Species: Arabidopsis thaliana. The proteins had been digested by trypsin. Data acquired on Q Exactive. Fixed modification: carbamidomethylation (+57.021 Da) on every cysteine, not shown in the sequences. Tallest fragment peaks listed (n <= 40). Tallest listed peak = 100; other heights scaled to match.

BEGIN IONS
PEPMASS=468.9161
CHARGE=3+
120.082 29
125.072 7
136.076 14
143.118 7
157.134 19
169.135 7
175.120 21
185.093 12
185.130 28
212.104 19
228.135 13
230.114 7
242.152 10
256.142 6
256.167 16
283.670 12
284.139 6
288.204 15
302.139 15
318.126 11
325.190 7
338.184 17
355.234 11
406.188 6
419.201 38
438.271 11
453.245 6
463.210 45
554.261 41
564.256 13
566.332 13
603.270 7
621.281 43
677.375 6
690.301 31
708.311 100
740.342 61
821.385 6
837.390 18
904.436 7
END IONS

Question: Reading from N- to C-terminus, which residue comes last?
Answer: R (arginine).

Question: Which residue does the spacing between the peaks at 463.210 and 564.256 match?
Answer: The residue matching the gap of 101.046 is threonine (T), residue mass 101.048.

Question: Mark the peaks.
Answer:
y1+ +R: 175.12
y3+ +AC: 406.19
y4+ +G: 463.21
y5+ +T: 564.26
y6+ +G: 621.28
y7+ +S: 708.31
y8+ +L: 821.39
b2+ +IA: 185.13
b3+ +A: 256.17
b4+ +V: 355.23
y2-NH3+: 318.13
y6-H2O+: 603.27
y6-H2O++: 302.14
y7-H2O+: 690.30
y9-H2O+: 904.44
b6-H2O+: 566.33
a2+: 157.13
internal QT-H2O: 212.10
internal VQ: 228.14
internal QT: 230.11
internal AAV: 242.15

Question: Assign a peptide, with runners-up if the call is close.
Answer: IAAVQTLSGTGACR, very strong, 99%

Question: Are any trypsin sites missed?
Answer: No missed cleavages.

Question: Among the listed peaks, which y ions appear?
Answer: y1, y3, y4, y5, y6, y7 and y8.

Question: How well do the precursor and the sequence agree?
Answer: m/z calculated: 468.9136. Resulting error: +5.2 ppm.